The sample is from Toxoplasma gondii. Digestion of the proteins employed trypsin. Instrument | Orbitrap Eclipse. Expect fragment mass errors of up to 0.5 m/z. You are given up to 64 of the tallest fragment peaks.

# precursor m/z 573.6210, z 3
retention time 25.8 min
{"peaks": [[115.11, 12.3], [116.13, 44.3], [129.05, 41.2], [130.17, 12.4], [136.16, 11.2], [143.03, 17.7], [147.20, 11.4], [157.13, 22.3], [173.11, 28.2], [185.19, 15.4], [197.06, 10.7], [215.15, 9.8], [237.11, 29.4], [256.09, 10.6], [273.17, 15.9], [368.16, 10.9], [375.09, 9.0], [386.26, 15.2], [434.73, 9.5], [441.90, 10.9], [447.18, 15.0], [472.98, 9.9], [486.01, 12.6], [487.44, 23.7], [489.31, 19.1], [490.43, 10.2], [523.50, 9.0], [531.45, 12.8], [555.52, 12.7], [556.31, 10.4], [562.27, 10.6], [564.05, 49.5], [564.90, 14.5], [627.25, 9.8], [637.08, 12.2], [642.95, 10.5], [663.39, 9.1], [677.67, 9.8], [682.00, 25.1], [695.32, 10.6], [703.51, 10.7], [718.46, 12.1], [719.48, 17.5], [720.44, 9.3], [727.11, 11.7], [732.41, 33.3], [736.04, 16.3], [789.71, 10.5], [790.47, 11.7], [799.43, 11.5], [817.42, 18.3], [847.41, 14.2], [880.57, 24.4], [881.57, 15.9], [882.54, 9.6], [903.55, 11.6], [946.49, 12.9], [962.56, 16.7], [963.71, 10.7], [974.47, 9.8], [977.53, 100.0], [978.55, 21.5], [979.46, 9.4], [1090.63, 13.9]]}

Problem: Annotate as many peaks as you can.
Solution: 115.11: a2; 129.05: b3 2+; 143.03: b2; 157.13: y1-H2O; 256.09: b3; 447.18: y5; 489.31: y10 2+; 562.27: y6; 637.08: b13 2+; 663.39: y7; 682.00: y14 2+; 732.41: y15 2+; 880.57: y9; 881.57: y9 isotope; 977.53: y10; 978.55: y10 isotope; 1090.63: y11

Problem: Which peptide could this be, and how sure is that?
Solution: AALTSGKLPGC(cam)TDSGAGR
How sure: confident, 99%